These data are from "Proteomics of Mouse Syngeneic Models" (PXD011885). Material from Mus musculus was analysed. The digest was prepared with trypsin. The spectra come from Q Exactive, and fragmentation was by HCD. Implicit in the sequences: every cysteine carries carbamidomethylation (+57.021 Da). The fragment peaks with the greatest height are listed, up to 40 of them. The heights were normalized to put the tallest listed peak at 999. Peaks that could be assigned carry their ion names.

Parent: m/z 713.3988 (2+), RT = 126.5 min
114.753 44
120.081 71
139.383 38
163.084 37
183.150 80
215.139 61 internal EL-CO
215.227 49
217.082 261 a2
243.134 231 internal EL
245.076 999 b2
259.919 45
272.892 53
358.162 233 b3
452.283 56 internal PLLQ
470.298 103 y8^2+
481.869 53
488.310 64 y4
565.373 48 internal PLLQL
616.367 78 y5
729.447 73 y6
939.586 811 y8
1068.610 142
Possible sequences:
  DELEPLLQLVEK: very strong, 99%
Modified residues: none | Error: +4.8 ppm | Share of listed intensity explained: 83% | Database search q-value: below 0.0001 | Taxon: Mus musculus | Measured neutral mass: 1424.783 Da | Order not fixed by the main ion series: D1-E2, P5-L6, L9-K12